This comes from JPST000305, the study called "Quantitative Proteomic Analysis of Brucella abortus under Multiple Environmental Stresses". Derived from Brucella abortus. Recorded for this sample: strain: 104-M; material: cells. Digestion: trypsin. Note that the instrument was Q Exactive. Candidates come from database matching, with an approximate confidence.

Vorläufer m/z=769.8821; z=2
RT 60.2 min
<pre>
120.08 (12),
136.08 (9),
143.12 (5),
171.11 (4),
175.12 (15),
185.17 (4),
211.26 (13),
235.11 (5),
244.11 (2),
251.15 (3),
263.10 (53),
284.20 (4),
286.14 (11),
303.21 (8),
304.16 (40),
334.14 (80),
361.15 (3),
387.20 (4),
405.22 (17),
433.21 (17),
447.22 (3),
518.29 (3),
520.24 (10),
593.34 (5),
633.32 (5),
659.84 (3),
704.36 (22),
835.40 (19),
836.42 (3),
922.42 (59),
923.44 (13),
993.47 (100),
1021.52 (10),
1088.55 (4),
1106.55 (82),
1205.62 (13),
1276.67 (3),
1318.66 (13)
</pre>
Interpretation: FDAVIASMAITDER (near certain)
Modifications: none; Formula: C66H107N17O23S; Monoisotopic mass: 1537.7446 Da; Error: +3.2 ppm; Intensity explained: 83%; Cleavages seen: 11 of 13; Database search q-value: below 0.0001; From protein: Amino acid ABC transporter, periplasmic amino acid-binding protein (BruAb2_0594, Q578C7); Protein positions: 89-102; Species: Brucella abortus; Observed mass: 1537.750 Da; Residues the ladder does not order: F1-D2, T11-D12
Fragment matches: immonium F (120.08); int AV-28 (143.12); int AV (171.11); y1 (175.12); a2 (235.11); b2 (263.10); int AVI (284.20); int DAV (286.14); y2 (304.16); b3 (334.14); int ASMA (361.15); b4 (433.21); y4 (520.24); y5 (633.32); b7 (704.36); b8 (835.40); y8 (922.42); y9 (993.47); y10-18 (1088.55); y10 (1106.55); y11 (1205.62); y12 (1276.67)